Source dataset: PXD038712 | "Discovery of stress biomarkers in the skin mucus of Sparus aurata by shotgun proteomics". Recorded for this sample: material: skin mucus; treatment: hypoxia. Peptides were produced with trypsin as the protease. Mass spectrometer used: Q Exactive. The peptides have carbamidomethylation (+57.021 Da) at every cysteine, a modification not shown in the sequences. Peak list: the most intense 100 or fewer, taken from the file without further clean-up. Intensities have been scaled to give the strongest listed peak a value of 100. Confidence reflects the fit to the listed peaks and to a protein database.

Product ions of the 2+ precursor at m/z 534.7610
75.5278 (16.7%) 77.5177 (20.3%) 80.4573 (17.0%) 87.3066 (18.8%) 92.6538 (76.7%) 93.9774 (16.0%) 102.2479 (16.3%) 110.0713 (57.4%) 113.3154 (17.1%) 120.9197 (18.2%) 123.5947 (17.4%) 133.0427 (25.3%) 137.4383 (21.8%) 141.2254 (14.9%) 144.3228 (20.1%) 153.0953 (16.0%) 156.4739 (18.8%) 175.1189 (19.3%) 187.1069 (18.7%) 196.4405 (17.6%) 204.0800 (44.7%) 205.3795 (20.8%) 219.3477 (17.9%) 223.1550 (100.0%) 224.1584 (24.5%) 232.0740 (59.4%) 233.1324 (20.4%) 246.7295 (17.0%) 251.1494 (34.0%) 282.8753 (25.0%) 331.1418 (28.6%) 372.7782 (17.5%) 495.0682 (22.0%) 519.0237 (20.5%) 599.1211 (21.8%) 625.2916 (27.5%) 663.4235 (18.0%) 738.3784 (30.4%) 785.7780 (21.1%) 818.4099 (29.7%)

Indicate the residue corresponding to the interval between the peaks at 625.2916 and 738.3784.
Here the gap is 113.0868, a match for leucine or isoleucine (L/I) with its residue mass of 113.0841.

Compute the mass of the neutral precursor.
The value is 1067.507 Da, the product of (m/z − 1.00728) and 2.

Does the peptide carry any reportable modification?
None.

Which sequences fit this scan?
* CAVISYAER (0.99)

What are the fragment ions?
  175.1189 y1 +R
  625.2916 y5
  738.3784 y6 +I
  232.0740 b2 +CA
  331.1418 b3 +V
  133.0427 a1
  204.0800 a2